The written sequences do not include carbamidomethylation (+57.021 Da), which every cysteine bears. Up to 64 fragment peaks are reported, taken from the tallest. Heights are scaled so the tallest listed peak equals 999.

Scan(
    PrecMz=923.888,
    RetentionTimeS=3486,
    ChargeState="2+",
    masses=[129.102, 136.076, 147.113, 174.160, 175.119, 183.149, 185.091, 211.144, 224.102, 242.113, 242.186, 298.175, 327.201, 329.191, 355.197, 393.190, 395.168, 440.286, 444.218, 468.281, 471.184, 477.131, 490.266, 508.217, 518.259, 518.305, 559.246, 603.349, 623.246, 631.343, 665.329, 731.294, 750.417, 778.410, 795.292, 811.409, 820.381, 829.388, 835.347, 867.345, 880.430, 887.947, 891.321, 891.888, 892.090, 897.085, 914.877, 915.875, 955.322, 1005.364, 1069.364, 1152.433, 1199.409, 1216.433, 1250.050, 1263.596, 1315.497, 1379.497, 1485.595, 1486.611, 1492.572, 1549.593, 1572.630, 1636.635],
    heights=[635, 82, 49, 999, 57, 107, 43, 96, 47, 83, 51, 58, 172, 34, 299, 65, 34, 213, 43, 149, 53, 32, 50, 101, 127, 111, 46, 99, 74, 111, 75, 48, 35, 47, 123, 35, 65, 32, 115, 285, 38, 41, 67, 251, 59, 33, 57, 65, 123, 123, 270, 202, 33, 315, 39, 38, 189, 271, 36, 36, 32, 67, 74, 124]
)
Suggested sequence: LPSGLYFNCGDDDM(+15.99)AR
Reliability: 99%
PTMs: oxidation on M14
Chemical formula: C77H115N21O28S2
Calculated monoisotopic mass: 1845.7662 Da
Explained intensity: 67%
Backbone bonds with an ion: 13 of 15
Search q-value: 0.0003
Protein's organism: Candida albicans
Measured neutral mass: 1845.761 Da
Stretches of unproven order: G10-D11, M14-A15
Fragment ions:
* 1216.433 = y10
* 355.197 = b4
* 867.345 = y15++
* 1379.497 = y11
* 1069.364 = y9
* 891.888 = parent-CH4SO++
* 440.286 = a5
* 1152.433 = y10-CH4SO
* 1315.497 = y11-CH4SO
* 327.201 = a4
* 468.281 = b5
* 518.259 = PSGLY internal
* 1636.635 = y14
* 955.322 = y8
* 795.292 = y7
* 1005.364 = y9-CH4SO
* 835.347 = y15-CH4SO++
* 631.343 = b6
* 183.149 = a2
* 508.217 = y4
* 603.349 = a6
* 211.144 = b2
* 242.113 = PSG internal
* 136.076 = imm Y
* 665.329 = PSGLYF internal
* 1572.630 = y14-CH4SO
* 623.246 = y5
* 1549.593 = y13
* 891.321 = y8-CH4SO
* 393.190 = y3
* 298.175 = b3
* 914.877 = parent-H2O++
* 175.119 = y1
* 731.294 = y7-CH4SO
* 224.102 = PSG-H2O internal
* 778.410 = b7
* 559.246 = y5-CH4SO
* 444.218 = y4-CH4SO
* 1485.595 = y13-CH4SO
* 1486.611 = y13-CH4SO iso1
* 750.417 = a7
* 329.191 = y3-CH4SO
* 1199.409 = y10-NH3
* 1492.572 = y12

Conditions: The sample derives from Candida albicans. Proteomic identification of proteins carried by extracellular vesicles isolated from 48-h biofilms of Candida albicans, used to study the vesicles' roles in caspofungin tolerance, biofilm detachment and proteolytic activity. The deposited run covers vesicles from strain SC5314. The digesting enzyme was trypsin. MS/MS acquired on Q Exactive HF.